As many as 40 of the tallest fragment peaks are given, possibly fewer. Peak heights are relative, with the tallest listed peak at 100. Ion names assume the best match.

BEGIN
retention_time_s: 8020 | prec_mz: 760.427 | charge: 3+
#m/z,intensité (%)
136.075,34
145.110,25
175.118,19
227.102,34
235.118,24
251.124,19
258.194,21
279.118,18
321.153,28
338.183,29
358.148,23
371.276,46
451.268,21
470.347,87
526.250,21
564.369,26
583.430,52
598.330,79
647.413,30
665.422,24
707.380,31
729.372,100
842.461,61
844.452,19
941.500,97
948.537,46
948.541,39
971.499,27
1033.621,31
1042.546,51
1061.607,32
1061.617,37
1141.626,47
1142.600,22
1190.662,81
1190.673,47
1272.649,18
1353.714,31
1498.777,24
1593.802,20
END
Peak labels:
136.075 → immonium Y
145.110 → tag ion
175.118 → y1
258.194 → b1
371.276 → b2
470.347 → b3
583.430 → b4
707.380 → y5
844.452 → y6
941.500 → y7
1042.546 → y8
1141.626 → y9
1272.649 → y10
Candidate: [+144.1021]-ILVIPTPEMVTPHYQIQR
Confidence: almost certain
Modified residues: an iTRAQ 4-plex tag on the N-terminus; Molecular formula: C102[13C]3H171N26[15N]O27S; Intensity explained: 36%; Cleavages seen: 11 of 17; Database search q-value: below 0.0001; Species: Acidithiobacillus ferrooxidans; Stretches of unproven order: P5-E8, Y14-Q17

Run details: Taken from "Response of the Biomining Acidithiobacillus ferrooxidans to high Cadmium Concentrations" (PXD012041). The origin of the sample is Acidithiobacillus ferrooxidans ATCC 53993. Sample details: strain: ATCC 53993; material: cells; itraq mix: control (114), adapted to 100 mM CdSO4 (115), 60 min shock in 75 mM CdSO4 (116). Enzymatic digestion was performed using trypsin. Which instrument? TripleTOF 5600.